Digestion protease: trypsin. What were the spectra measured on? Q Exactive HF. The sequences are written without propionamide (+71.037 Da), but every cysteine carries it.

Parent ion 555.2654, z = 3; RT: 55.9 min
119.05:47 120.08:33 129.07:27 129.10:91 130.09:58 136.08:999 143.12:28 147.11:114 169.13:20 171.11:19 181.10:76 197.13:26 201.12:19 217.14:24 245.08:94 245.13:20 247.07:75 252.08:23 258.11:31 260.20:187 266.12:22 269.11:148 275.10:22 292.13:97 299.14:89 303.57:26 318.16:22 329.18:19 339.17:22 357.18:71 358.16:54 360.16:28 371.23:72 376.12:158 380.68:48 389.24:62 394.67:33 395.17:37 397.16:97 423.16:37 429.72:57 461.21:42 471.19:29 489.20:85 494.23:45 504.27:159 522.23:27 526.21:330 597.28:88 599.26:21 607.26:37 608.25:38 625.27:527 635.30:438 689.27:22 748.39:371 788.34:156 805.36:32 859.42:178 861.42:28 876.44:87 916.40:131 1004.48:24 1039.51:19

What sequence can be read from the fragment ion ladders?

The precursor is at m/z 555.2654, its charge is 3+, and its neutral mass is 1662.774 Da.

The y series goes from the C-terminus, and its starting value is water plus a proton (19.018):
y1 147.11: +128.09 = K
y2 260.20: +113.09 = L/I
y3 389.24: +129.04 = E
y4 504.27: +115.03 = D
y5 635.30: +131.03 = M
y6 748.39: +113.09 = L/I
y7 876.44: +128.05 = Q
y8 1039.51: +163.07 = Y
Subtracting the last y ion from MH+: 624.27 = an unassigned stretch

b ions in order from the N-terminus, measured from a proton (1.007):
b2 269.11: +268.10 = a mass that would fit H + M
b3 397.16: +128.05 = Q
b4 526.21: +129.05 = E
b5 625.27: +99.06 = V
b6 788.34: +163.07 = Y
b7 916.40: +128.06 = Q

Together the steps give (268.10 Da)QEVYQLMDELK, with each open stretch written as its mass. L stands for leucine or isoleucine, which have the same mass.

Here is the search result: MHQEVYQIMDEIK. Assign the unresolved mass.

268.10: MH, 268.099 by calculation
Whole peptide: calculated 1662.775 Da, measured 1662.774.

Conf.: 99%
Annotation:
mz,ion
147.11,y1
260.20,y2
389.24,y3
504.27,y4
635.30,y5
318.16,y5^2+
748.39,y6
876.44,y7
1039.51,y8
269.11,b2
397.16,b3
526.21,b4
625.27,b5
788.34,b6
394.67,b6^2+
916.40,b7
129.10,y1-H2O
130.09,y1-NH3
371.23,y3-H2O
859.42,y7-NH3
429.72,y7-H2O^2+
607.26,b5-H2O
608.25,b5-NH3
597.28,a5
217.14,int IM-CO
245.08,int DE
245.13,int IM
247.07,int MD
258.11,int QE
266.12,int HQ
292.13,int YQ
339.17,int QEV-H2O
357.18,int QEV
358.16,int DEI
360.16,int IMD
376.12,int MDE
489.20,int IMDE
494.23,int HQEV
136.08,immonium Y